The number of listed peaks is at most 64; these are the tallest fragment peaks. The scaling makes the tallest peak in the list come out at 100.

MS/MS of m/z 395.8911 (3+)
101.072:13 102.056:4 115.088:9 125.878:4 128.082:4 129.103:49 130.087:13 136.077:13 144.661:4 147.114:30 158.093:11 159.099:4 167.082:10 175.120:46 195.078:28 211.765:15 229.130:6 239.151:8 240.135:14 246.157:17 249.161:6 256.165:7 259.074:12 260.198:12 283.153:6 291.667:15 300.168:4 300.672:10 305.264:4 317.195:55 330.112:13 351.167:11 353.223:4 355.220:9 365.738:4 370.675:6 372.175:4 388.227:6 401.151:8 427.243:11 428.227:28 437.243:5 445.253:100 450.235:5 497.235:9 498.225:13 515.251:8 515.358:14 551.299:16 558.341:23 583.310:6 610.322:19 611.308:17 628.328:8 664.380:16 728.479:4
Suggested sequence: QKEEIIQAAR
How sure: secure
Modifications: none; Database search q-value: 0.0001; Protein match: ATP synthase subunit b (atpF, P37814); Position in protein: 96-105; Species: Bacillus subtilis; Order taken from the database: Q1-E4
Peak assignments:
| m/z | ion |
|---|---|
| 175.12 | y1 |
| 246.16 | y2 |
| 317.20 | y3 |
| 159.10 | y3^2 |
| 445.25 | y4 |
| 558.34 | y5 |
| 515.25 | b4 |
| 628.33 | b5 |
| 158.09 | y1-17 |
| 229.13 | y2-17 |
| 300.17 | y3-17 |
| 427.24 | y4-18 |
| 428.23 | y4-17 |
| 239.15 | b2-18 |
| 240.14 | b2-17 |
| 497.24 | b4-18 |
| 498.23 | b4-17 |
| 610.32 | b5-18 |
| 611.31 | b5-17 |
| 101.07 | a1 |
| 372.18 | int. EEI |
| 102.06 | E immonium |

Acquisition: Sample: Bacillus subtilis subsp. subtilis str. 168. Sample conditions: strain: 168. Proteolytic enzyme: trypsin. Instrument used: Q Exactive.